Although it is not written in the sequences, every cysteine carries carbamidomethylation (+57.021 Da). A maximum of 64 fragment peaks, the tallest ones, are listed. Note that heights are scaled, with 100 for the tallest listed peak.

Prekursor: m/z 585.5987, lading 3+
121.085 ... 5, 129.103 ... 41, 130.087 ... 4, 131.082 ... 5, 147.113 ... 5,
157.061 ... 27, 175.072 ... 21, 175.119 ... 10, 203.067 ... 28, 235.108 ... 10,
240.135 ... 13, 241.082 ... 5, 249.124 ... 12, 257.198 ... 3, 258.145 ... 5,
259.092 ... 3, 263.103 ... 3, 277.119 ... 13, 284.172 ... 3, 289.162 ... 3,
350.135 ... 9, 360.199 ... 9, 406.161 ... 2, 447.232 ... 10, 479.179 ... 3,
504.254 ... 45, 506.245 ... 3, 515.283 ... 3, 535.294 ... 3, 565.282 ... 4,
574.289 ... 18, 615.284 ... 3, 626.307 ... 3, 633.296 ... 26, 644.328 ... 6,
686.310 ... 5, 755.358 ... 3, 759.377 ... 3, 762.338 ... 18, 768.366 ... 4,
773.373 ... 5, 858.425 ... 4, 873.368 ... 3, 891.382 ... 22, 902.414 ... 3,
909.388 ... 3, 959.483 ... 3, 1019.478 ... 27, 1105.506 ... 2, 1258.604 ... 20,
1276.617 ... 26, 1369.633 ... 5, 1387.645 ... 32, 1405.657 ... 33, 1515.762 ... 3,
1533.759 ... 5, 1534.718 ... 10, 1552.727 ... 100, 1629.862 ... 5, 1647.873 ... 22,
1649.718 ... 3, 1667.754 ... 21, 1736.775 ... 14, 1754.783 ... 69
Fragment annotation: 175.12 (y1); 289.16 (y2); 360.20 (y3); 447.23 (y4); 504.25 (y5); 633.30 (y6); 762.34 (y7); 891.38 (y8); 1019.48 (y9); 574.29 (y10++); 1276.62 (y11); 1405.66 (y12); 1552.73 (y13); 1667.75 (y14); 203.07 (b2); 350.14 (b3); 479.18 (b4); 615.28 (y6-H2O); 873.37 (y8-H2O); 565.28 (y10-H2O++); 1258.60 (y11-H2O); 1387.65 (y12-H2O); 1534.72 (y13-H2O); 175.07 (a2); 1754.78 (p); 235.11 (int DF-CO); 240.14 (int EK-H2O); 241.08 (int EE-H2O); 249.12 (int FE-CO); 257.20 (int KK); 258.15 (int EK); 259.09 (int EE); 263.10 (int DF); 277.12 (int FE); 406.16 (int FEE); 515.28 (int EEKK)
Call: SDFEEKKEEEGSANR, 0.99
Molecular formula: C71H111N21O31
Monoisotopic mass: 1753.7755 Da
Matched intensity: 77%
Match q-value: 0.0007
Protein match: Chromogranin-A (Chga, P26339)
Location: 419-433
Measured neutral mass: 1753.774 Da

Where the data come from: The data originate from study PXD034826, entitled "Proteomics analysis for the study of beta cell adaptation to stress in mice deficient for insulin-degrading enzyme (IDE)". The sample under study is from Mus musculus. Recorded for this sample: strain: NOD; material: pancreatic islets. Proteolysis: trypsin. MS used: timsTOF. Charge deconvolution was applied to those fragments whose charge was readable.